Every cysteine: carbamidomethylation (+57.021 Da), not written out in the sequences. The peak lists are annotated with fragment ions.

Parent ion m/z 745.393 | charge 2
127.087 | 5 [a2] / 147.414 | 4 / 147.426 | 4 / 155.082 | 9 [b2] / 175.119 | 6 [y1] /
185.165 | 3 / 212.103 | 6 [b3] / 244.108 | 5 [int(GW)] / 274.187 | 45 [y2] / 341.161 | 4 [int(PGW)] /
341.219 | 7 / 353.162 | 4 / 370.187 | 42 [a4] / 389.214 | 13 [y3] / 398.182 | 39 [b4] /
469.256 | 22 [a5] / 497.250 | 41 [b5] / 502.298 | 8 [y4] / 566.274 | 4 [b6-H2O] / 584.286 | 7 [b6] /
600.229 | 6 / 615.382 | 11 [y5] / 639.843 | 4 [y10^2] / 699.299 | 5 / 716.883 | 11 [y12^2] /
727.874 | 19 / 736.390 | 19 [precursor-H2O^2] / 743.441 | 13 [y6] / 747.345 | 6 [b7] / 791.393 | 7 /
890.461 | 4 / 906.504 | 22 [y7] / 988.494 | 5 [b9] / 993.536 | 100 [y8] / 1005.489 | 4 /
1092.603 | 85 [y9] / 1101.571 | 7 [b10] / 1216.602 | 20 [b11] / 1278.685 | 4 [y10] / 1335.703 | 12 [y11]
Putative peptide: GPGWVSYQLLDVR (firm)
PTMs: none
Order not fixed by the main ion series: none

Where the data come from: Experimental condition: run type: standard. Fragmented by HCD. No biological sample was used; the peptides were synthesised.